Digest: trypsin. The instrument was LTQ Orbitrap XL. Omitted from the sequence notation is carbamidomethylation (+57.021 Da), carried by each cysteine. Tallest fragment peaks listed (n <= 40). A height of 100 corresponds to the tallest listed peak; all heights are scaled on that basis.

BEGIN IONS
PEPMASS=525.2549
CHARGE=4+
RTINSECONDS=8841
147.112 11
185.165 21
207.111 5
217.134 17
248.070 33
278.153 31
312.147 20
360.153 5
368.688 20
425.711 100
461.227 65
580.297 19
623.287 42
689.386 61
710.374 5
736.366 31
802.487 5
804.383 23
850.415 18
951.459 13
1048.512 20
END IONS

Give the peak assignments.
* 147.112 = y1
* 804.383 = y6
* 951.459 = y7
* 1048.512 = y8
* 623.287 = b5
* 312.147 = b5^2
* 736.366 = b6
* 368.688 = b6^2
* 850.415 = b7
* 425.711 = b7^2
* 461.227 = b8^2
* 360.153 = int(PFD)

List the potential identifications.
  RHEAELNAEPFDWNLEK (almost certain, 99%)

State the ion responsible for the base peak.
Assignment for m/z 425.711: b7^2, i.e. the first 7 residues (RHEAELN), charge 2+.

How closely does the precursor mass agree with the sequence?
The error is -0.5 ppm relative to the theoretical m/z of 525.2552.

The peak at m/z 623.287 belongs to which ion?
The signal at m/z 623.287 corresponds to b5, namely the first 5 residues (RHEAE), charge 1+.